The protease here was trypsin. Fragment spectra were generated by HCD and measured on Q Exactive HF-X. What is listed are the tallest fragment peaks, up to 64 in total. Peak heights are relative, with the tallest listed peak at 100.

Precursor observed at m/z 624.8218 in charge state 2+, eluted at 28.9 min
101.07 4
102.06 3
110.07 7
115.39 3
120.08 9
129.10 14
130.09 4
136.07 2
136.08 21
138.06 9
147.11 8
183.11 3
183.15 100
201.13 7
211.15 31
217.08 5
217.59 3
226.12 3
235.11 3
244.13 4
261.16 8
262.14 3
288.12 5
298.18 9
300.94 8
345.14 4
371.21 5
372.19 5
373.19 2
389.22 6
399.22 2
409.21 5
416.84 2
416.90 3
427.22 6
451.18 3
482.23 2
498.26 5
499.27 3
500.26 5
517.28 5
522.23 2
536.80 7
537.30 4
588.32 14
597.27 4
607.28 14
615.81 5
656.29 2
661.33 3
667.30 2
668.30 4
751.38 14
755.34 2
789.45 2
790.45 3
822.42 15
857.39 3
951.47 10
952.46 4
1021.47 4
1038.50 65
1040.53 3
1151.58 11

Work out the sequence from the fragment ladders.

Neutral mass 1247.629 Da (precursor m/z 624.8218, 2+).

y series, C-terminal end first, starting from the mass of water plus a proton (19.018):
y1 147.11: +128.09 = K
y2 261.16: +114.05 = N
y3 389.22: +128.06 = Q
y4 517.28: +128.06 = Q
y5 588.32: +71.04 = A
y6 751.38: +163.06 = Y
y7 822.42: +71.04 = A
y8 951.47: +129.05 = E
y9 1038.50: +87.03 = S
y10 1151.58: +113.08 = L/I
MH+ minus the last y ion: 97.06 = P

From a start of one proton (1.007), the b ions read from the N-terminal end:
b2 211.15: +210.14 = a mass that would fit L/I + P
b3 298.18: +87.03 = S
b4 427.22: +129.04 = E
b5 498.26: +71.04 = A
b6 661.33: +163.07 = Y

The matched peptide is PISEAYAQQNK, calculated mass 1247.615 Da. The ladders do not distinguish L from I.

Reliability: 99%
Explained peaks:
101.07 → imm. Q
102.06 → imm. E
129.10 → y1-H2O
130.09 → y1-NH3
136.08 → imm. Y
147.11 → y1
183.11 → int. IS-H2O
183.15 → a2
201.13 → int. IS
211.15 → b2
217.08 → int. SE
235.11 → int. AY
244.13 → y2-NH3
261.16 → y2
288.12 → int. SEA
298.18 → b3
371.21 → y3-H2O
372.19 → y3-NH3
389.22 → y3
409.21 → b4-H2O
427.22 → b4
451.18 → int. SEAY
498.26 → b5
499.27 → y4-H2O
500.26 → y4-NH3
517.28 → y4
588.32 → y5
615.81 → parent-H2O++
661.33 → b6
751.38 → y6
822.42 → y7
951.47 → y8
1021.47 → y9-NH3
1038.50 → y9
1151.58 → y10